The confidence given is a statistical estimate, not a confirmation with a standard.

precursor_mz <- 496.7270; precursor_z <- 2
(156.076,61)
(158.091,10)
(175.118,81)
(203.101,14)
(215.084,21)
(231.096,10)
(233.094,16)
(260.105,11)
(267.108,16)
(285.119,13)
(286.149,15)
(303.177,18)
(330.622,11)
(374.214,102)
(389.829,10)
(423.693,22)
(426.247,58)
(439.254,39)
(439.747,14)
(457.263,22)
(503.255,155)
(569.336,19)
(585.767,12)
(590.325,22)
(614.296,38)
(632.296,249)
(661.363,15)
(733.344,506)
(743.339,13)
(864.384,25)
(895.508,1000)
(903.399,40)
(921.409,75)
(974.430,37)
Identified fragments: 175.118 y1 +R, 303.177 y2 +Q, 374.214 y3 +A, 503.255 y4 +E, 632.296 y5 +E, 733.344 y6 +T, 864.384 y7 +M, 921.409 y8 +G, 260.105 b3 +AGM, 158.091 y1-NH3, 286.149 y2-NH3, 423.693 y7-H2O++, 903.399 y8-H2O, 203.101 internal TE-CO, 215.084 internal MT-H2O, 231.096 internal TE, 233.094 internal MT
Match: AGMTEEAQR - 0.99
Modifications: none
Elemental formula: C38H65N13O16S
Backbone bonds with an ion: 8 of 8
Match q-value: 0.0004
From protein: Nuclear pore complex protein Nup107 (NUP107, P57740)
Residues: 356-364
Taxon: Homo sapiens
Neutral mass: 991.439 Da

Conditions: Sample organism: Homo sapiens. The sample: strain: HCT116; material: cells; treatment: doxorubicin and biotin; dose: doxorubicin 1 µM; biotin 50 µM; time: 24 h; medium: McCoy's 5A with dialyzed FBS; extract: streptavidin enrichment of biotinylated proteins. The enzyme used for digestion was trypsin. Data were collected on Q Exactive. Charge deconvolution was applied to those fragments whose charge was readable.